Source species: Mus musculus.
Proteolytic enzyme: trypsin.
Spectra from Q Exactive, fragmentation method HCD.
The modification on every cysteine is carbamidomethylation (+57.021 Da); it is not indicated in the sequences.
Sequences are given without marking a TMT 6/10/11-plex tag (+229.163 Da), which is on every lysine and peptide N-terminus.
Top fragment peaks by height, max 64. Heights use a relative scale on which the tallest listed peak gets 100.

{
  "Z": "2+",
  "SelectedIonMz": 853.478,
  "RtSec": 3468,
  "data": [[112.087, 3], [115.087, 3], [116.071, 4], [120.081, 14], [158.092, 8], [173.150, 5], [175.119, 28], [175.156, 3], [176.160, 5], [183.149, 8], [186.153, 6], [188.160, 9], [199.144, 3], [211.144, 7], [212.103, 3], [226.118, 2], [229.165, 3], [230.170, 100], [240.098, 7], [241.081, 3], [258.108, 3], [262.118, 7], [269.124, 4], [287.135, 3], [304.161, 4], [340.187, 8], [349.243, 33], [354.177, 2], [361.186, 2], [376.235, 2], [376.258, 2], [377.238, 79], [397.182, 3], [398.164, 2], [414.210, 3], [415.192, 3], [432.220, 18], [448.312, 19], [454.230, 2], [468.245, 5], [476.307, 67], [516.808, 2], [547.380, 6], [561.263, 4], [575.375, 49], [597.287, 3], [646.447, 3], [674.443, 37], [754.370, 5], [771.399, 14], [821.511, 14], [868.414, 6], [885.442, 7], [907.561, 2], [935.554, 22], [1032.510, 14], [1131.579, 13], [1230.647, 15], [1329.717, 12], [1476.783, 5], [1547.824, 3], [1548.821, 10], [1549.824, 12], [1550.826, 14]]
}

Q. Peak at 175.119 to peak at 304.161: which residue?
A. Taking the difference yields 129.042, in agreement with glutamate (E), residue mass 129.043.

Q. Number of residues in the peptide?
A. 12 residues long.

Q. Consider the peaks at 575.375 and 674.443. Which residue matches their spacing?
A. The step is 99.068; valine (V) has residue mass 99.068 and matches it.

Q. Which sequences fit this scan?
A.
* FVVVFNPLEQER (0.99)

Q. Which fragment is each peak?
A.
Imm-R-NH3: 112.087
Imm-F: 120.081
y(1)-NH3: 158.092
y(1): 175.119
internal PL-CO: 183.149
internal VV: 199.144
internal PL: 211.144
internal NP: 212.103
cleaved tag: 230.170
internal EQ-H2O: 240.098
internal EQ: 258.108
internal FN: 262.118
y(2)-NH3: 287.135
y(2): 304.161
internal PLE: 340.187
a(1): 349.243
internal VFN: 361.186
b(1): 377.238
y(3)-H2O: 414.210
y(3)-NH3: 415.192
y(3): 432.220
a(2): 448.312
internal NPLE: 454.230
internal PLEQ: 468.245
b(2): 476.307
a(3): 547.380
y(4): 561.263
b(3): 575.375
internal PLEQE: 597.287
a(4): 646.447
b(4): 674.443
y(6)-NH3: 754.370
y(6): 771.399
b(5): 821.511
y(7)-NH3: 868.414
y(7): 885.442
a(6): 907.561
b(6): 935.554
y(8): 1032.510
y(9): 1131.579
y(10): 1230.647
y(11): 1329.717

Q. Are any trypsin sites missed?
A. There are none.

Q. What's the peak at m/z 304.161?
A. m/z 304.161, ion y(2), the last 2 residues (ER), charge 1+.

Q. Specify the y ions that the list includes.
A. y1, y2, y3, y4, y6, y7, y8, y9, y10 and y11.

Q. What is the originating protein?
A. Alpha-mannosidase 2x (Man2a2, Q8BRK9), residues 649 to 660 (not unique: other genes encoding it, 1).